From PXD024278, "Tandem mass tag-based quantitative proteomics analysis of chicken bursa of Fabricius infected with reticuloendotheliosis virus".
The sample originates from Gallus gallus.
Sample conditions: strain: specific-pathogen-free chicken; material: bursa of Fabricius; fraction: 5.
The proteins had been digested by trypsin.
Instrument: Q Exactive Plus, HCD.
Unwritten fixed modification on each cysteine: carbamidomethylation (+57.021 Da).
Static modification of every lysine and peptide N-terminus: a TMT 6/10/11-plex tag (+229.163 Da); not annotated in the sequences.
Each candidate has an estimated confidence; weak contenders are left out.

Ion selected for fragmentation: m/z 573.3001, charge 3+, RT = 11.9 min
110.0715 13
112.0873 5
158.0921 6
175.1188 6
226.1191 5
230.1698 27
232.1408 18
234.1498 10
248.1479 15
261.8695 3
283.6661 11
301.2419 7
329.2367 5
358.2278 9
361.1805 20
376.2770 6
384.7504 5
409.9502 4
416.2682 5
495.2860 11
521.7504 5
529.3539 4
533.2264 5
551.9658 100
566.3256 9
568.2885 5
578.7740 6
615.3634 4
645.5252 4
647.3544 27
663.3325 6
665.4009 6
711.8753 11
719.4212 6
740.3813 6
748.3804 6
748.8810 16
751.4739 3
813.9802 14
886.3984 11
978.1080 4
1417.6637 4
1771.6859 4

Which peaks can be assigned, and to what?
175.1188 y1 +R; 232.1408 y2 +G; 361.1805 y3 +E; 533.2264 y5 +GD; 886.3984 y8 +PQQ; 521.7504 y9 2+ +R; 329.2367 b1 +V; 416.2682 b2 +S; 529.3539 b3 +L; 158.0921 y1-NH3; 301.2419 a1; 551.9658 precursor-CH4SO 3+; 112.0873 imm. R-NH3; 230.1698 whole tag

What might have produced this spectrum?
VSLM(+15.99)RPQQGDEGR 0.99

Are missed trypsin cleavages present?
No site was missed.

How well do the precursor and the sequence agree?
Theory gives m/z 573.2999; the error is then +0.3 ppm.